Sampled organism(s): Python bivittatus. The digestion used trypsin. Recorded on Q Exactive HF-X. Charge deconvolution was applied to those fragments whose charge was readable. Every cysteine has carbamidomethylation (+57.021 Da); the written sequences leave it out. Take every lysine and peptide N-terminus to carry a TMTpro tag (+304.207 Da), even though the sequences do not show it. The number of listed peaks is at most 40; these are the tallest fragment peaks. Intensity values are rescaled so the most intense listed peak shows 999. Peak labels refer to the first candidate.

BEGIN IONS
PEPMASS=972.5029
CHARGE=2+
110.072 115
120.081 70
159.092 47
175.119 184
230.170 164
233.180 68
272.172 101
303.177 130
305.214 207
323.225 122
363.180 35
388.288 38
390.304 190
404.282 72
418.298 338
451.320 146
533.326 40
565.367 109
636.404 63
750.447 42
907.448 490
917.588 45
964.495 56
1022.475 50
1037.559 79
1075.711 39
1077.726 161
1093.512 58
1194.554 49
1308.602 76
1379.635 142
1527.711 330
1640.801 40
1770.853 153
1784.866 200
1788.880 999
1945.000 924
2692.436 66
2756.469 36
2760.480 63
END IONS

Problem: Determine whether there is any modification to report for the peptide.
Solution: The answer is no.

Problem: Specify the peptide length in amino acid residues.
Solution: Residues: 15.

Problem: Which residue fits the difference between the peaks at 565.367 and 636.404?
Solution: Difference 71.037, in line with alanine (A) (residue mass 71.037).

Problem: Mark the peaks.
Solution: 175.119 y1 +R, 363.180 y3 +GM, 907.448 y8, 1022.475 y9 +D, 1093.512 y10 +A, 1194.554 y11 +T, 1308.602 y12 +N, 1379.635 y13 +A, 418.298 b1 +I, 565.367 b2 +F, 636.404 b3 +A, 750.447 b4 +N, 1037.559 b7 +TAD, 390.304 a1, 120.081 imm F, 305.214 intact tag

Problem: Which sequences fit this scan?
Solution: IFANTADSACLLGMR, very strong, 99%